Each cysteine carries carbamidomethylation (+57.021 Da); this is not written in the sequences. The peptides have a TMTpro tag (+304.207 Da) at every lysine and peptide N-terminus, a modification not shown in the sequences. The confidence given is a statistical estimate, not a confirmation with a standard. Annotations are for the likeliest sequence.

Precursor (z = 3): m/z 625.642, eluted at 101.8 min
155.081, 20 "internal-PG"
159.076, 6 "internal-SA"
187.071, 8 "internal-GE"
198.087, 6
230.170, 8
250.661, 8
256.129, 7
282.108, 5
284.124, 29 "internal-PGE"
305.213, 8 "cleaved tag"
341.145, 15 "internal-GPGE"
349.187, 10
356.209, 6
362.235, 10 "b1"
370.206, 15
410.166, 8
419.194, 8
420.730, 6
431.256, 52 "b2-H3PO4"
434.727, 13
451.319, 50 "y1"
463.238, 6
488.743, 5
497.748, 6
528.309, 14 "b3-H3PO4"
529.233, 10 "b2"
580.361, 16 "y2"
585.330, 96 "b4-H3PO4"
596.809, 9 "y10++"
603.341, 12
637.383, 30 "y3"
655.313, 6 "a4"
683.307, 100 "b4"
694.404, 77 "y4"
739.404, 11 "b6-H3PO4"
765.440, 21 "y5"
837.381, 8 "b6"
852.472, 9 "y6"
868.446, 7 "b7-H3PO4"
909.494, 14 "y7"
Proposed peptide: GS[Phospho]PGPGEGSAGGEK - secure, 99%
Modified residues: phosphorylation on S2
Formula: C63[13C]14H126N17[15N]4O30P
Theoretical neutral mass: 1873.9068 Da
Intensity explained: 83%
Species: Homo sapiens

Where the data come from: organism=Homo sapiens. Recorded for this sample: method: TMTpro 18-plex, Orbitrap HCD MS2. For digestion, trypsin was used. Precursors were fragmented using HCD.